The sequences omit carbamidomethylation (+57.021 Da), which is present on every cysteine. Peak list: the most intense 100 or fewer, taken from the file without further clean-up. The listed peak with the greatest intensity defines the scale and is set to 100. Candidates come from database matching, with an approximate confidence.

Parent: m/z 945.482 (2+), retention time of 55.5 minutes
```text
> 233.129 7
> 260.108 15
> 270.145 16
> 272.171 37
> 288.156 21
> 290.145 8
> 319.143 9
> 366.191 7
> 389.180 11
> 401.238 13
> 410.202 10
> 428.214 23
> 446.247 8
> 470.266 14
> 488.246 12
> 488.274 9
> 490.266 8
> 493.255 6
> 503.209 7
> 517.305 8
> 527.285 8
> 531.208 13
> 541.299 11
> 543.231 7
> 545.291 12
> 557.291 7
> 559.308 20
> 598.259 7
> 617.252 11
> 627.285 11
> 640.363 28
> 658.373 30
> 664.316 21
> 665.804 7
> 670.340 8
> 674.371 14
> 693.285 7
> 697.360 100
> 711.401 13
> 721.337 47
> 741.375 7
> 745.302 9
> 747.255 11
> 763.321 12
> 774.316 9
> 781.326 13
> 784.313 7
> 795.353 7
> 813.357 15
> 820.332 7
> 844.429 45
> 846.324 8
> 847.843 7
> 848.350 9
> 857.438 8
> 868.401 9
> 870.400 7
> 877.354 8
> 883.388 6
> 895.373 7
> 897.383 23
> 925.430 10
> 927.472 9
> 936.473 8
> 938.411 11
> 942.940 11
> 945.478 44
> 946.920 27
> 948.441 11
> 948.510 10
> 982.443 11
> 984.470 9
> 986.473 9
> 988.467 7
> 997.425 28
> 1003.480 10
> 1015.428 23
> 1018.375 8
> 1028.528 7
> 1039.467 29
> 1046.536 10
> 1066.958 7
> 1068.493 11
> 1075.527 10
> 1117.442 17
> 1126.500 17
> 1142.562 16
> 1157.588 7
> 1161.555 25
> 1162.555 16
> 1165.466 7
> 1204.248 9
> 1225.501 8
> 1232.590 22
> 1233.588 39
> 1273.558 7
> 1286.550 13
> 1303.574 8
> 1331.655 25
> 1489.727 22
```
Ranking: {"SSLISAVASETFPDNVPR": "99%"}
Chemical formula: C82H132N22O29; Theoretical neutral mass: 1888.9531 Da; Explained intensity: 37%; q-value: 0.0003; Neutral mass: 1888.949 Da; Residues the ladder does not order: S1-L3, S9-T11, P13-V16, P17-R18
Ions assigned:
270.145 → b3-H2O
272.171 → y2
288.156 → b3
401.238 → b4
488.274 → b5
541.299 → b6-H2O
559.308 → b6
640.363 → b7-H2O
658.373 → b7
697.360 → y6
711.401 → b8-H2O
844.429 → y7
927.472 → b10-H2O
936.473 → prec-H2O++
945.478 → prec++
1028.528 → b11-H2O
1046.536 → b11
1161.555 → y10
1162.555 → y10 isotope
1232.590 → y11
1331.655 → y12
1489.727 → y14

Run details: Species sampled: Arabidopsis thaliana. Conditions of this sample: extract: IgG bead affinity purification, in-gel tryptic digest. The proteins were cleaved with trypsin. Instrument used: maXis.